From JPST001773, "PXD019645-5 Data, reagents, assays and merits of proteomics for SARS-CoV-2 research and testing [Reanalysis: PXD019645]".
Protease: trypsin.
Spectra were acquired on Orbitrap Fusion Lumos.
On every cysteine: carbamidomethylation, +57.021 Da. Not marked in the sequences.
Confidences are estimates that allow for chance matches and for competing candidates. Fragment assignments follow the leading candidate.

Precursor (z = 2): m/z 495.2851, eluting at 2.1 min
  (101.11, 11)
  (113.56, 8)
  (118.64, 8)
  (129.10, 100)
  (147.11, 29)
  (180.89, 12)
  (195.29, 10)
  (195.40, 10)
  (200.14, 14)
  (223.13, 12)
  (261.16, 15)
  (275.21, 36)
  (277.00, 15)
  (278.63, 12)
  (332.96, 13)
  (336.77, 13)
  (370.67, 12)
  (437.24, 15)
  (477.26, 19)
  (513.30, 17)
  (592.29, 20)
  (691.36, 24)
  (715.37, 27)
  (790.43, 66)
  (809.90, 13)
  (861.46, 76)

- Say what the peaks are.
  129.10 -> y1-H2O, 861.46 -> y8, 790.43 -> y7, 275.21 -> y2, 147.11 -> y1, 715.37 -> b7, 691.36 -> y6, 592.29 -> y5, 477.26 -> y4, 513.30 -> b5, 200.14 -> b2, 101.11 -> a1

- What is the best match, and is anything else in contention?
    KAVVDSDKK (confidence 99%)

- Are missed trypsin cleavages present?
  2 (after K1 and K8).

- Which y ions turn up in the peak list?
  y1, y2, y4, y5, y6, y7 and y8.